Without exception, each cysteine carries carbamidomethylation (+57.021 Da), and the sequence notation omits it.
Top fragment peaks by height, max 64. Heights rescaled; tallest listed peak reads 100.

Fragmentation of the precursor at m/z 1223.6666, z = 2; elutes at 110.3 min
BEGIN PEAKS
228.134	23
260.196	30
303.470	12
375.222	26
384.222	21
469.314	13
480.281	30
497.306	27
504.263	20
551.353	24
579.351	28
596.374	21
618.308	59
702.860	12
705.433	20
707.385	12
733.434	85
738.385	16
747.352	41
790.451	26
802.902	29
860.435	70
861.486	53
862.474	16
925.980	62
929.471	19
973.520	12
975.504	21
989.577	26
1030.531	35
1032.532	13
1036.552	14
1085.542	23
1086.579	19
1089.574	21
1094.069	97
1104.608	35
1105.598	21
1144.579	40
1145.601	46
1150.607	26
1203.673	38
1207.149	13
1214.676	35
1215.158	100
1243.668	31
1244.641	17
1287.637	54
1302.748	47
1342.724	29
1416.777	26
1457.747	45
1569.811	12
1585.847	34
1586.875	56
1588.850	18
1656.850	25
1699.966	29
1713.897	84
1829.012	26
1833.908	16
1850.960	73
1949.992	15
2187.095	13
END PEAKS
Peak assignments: 228.134 -> internal LN, 260.196 -> y2, 375.222 -> y3, 384.222 -> b4, 469.314 -> a5, 480.281 -> b5-NH3, 497.306 -> b5, 504.263 -> y4, 579.351 -> b6-NH3, 596.374 -> b6, 618.308 -> y5, 705.433 -> a7, 733.434 -> b7, 747.352 -> y6, 790.451 -> b8, 860.435 -> y7, 861.486 -> b9, 925.980 -> y17^2, 973.520 -> y8, 975.504 -> y18^2, 989.577 -> b10, 1030.531 -> y9, 1036.552 -> b20^2, 1085.542 -> b21-NH3^2, 1094.069 -> b21^2, 1104.608 -> b11, 1144.579 -> y10, 1145.601 -> y21^2, 1150.607 -> b22^2, 1203.673 -> b12, 1214.676 -> prec-H2O^2, 1215.158 -> prec-NH3^2, 1243.668 -> y11, 1302.748 -> b13, 1342.724 -> y12, 1416.777 -> b14, 1457.747 -> y13, 1585.847 -> y14, 1586.875 -> b16, 1656.850 -> y15, 1699.966 -> b17, 1713.897 -> y16, 1829.012 -> b18, 1833.908 -> y17-NH3, 1850.960 -> y17, 1949.992 -> y18
Sequences that fit:
#1 GVLNLVHGAKDVVNGILENEDIK (99%)
Modified residues: none | Formula: C107H180N30O35 | Monoisotopic mass: 2445.3227 Da | Error: -1.7 ppm | Explained intensity: 84% | Protein's organism: Bacillus atrophaeus

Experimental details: Biological source: Bacillus atrophaeus ATCC 9372. Sample conditions: strain: ATCC 9372; material: spores; extract: SDS-PAGE single band, trypsin digest. Enzyme: trypsin. The experiment used Q Exactive HF as its mass spectrometer.